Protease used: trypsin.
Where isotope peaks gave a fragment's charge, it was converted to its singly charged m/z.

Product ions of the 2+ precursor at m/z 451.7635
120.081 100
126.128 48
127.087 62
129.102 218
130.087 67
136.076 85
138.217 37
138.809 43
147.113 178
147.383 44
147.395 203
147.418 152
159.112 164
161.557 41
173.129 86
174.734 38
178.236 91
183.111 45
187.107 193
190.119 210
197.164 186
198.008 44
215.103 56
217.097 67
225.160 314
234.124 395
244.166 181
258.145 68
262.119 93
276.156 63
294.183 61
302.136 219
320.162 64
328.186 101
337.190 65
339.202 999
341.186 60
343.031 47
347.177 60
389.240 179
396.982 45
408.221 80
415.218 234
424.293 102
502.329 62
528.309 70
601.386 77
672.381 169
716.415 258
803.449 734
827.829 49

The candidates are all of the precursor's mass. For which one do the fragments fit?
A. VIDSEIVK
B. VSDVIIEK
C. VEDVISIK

B, sequence VSDVIIEK.

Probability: 99%
Peak identities: 129.102 -> y1-H2O, 130.087 -> y1-NH3, 147.113 -> y1, 159.112 -> a2, 187.107 -> b2, 258.145 -> y2-H2O, 276.156 -> y2, 302.136 -> b3, 328.186 -> int(DVI), 389.240 -> y3, 415.218 -> int(SDVI), 502.329 -> y4, 601.386 -> y5, 716.415 -> y6, 803.449 -> y7